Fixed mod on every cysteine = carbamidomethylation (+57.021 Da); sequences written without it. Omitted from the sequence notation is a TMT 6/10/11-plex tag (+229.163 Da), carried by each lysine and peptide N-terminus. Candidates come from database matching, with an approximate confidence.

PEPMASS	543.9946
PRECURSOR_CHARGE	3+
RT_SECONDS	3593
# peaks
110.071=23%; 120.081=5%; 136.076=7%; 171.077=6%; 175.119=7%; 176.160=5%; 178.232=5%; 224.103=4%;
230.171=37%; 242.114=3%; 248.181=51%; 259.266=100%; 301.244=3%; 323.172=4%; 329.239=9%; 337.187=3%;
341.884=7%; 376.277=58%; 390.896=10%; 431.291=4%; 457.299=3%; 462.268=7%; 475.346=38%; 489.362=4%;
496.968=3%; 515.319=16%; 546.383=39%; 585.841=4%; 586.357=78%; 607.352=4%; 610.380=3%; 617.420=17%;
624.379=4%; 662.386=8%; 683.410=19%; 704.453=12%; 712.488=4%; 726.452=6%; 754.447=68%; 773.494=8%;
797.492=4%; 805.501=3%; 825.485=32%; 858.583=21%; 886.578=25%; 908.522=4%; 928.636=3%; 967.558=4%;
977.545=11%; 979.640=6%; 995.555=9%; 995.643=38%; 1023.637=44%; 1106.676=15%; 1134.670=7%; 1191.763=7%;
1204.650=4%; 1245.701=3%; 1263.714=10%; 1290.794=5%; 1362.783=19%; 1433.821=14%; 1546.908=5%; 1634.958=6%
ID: VWAPAATSAAVK - 99%
Formula: C70[13C]8H126N16[15N]2O19
Precursor error: -2.2 ppm
Matched intensity: 45%
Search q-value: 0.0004
Protein's organism: Bacillus subtilis
Order not fixed by the main ion series: none
Identified fragments:
586.357: b3
754.447: b5
376.277: y1
546.383: y3
475.346: y2
230.171: whole tag
825.485: b6
683.410: b4
617.420: y4
515.319: b2
704.453: y5
329.239: b1
995.555: b8-H2O
726.452: a5
797.492: a6
908.522: b7-H2O
301.244: a1
805.501: y6

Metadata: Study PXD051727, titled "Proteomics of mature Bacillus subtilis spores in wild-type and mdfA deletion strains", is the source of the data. Organism: Bacillus subtilis PY79. Conditions of this sample: strain: PY79; material: mature spores; extract: high pH reversed-phase peptide fraction; fraction: 7. Enzyme: trypsin. These spectra were measured on Orbitrap Fusion.